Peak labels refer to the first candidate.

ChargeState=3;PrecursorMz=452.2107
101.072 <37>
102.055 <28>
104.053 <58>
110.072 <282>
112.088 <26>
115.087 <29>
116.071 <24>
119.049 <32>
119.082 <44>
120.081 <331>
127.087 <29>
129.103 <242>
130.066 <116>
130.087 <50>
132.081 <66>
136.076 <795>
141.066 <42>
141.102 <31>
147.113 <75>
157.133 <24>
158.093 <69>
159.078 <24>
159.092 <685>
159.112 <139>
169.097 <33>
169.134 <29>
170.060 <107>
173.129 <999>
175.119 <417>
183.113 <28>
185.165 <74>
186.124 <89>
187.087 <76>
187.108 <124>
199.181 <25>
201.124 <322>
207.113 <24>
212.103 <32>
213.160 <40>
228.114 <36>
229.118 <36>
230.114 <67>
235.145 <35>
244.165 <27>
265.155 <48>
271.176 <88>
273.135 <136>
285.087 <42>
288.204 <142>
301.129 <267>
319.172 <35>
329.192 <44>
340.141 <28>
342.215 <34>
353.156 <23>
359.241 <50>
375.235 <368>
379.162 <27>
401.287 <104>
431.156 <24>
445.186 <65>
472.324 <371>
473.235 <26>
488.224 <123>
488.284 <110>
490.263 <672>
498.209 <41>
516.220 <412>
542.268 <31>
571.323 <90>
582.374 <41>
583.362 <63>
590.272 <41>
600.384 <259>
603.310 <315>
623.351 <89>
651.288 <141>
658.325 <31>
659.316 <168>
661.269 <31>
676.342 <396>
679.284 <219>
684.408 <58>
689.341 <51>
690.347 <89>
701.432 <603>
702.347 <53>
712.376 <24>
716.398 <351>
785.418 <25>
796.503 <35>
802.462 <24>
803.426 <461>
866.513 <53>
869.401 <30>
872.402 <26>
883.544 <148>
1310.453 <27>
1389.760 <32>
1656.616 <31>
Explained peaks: 173.129 is internal SL-CO; 136.076 is immonium Y; 159.092 is immonium W; 490.263 is y4+; 175.119 is y1+; 516.220 is b5+; 676.342 is y5+; 375.235 is y3+; 201.124 is internal SL; 110.072 is immonium H; 301.129 is b2+; 679.284 is b6+; 659.316 is y5-NH3+; 288.204 is y2+; 651.288 is a6+; 273.135 is a2+; 488.224 is a5+; 271.176 is y2-NH3+; 158.093 is y1-NH3+; 445.186 is b4+; 498.209 is b5-H2O+; 661.269 is b6-H2O+; 658.325 is y5-H2O+; 183.113 is internal SL-H2O; 379.162 is internal YSGA; 473.235 is y4-NH3+; 112.088 is immonium R-NH3
Sequence: HYSGAYWDSLR (0.99)
Formula: C62H83N17O18; Monoisotopic mass: 1353.6102 Da; Source protein: Ankyrin repeat protein (Tb11.02.2520, Q385S7); Protein positions: 326-336; Taxon: Trypanosoma brucei; Precursor neutral mass: 1353.610 Da

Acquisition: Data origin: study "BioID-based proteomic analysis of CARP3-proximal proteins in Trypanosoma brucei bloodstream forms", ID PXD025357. The biological material was derived from Trypanosoma brucei. Experimental condition: material: cells; time: bloodstream form. The sample was digested using trypsin. Data acquired on Q Exactive. The software merged each recognised isotope cluster into one peak at charge 1.